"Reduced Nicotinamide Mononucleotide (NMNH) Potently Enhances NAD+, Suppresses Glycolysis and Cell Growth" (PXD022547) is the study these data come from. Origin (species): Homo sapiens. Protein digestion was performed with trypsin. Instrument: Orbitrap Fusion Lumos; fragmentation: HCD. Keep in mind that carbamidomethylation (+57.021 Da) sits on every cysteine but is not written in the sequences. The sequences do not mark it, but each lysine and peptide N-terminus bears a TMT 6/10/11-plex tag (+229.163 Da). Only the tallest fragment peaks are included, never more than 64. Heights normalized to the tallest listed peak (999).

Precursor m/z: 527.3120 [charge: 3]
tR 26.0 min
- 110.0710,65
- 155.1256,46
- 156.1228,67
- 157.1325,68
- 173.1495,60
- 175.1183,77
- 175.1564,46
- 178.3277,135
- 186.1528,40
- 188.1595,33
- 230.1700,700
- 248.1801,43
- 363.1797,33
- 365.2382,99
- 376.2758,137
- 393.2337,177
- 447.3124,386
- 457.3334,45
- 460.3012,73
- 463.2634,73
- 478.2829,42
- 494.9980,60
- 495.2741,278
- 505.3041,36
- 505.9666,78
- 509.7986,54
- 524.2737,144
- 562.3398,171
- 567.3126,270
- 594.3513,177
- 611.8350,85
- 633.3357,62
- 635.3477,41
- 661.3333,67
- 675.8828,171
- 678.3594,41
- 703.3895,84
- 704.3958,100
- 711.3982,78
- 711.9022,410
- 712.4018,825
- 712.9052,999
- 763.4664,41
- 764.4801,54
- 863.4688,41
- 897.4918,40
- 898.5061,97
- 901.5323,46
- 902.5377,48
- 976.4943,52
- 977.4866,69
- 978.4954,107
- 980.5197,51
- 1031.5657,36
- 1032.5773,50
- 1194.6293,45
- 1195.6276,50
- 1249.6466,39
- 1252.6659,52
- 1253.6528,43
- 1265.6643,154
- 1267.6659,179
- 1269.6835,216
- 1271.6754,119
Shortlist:
* YMHKDAK (high)
Mods: only the fixed ones
Formula: C63[13C]12H121N14[15N]3O17S
Share of listed intensity explained: 31%
Protein's organism: Homo sapiens
Neutral mass: 1578.914 Da
Residues the ladder does not order: none
Peak assignments:
110.0710	imm(H)
230.1700	cleaved tag
365.2382	a1+
376.2758	y1+
393.2337	b1+
447.3124	y2+
460.3012	y4++
509.7986	b4++
524.2737	b2+
562.3398	y3+
567.3126	b5++
594.3513	y6++
633.3357	a3+
661.3333	b3+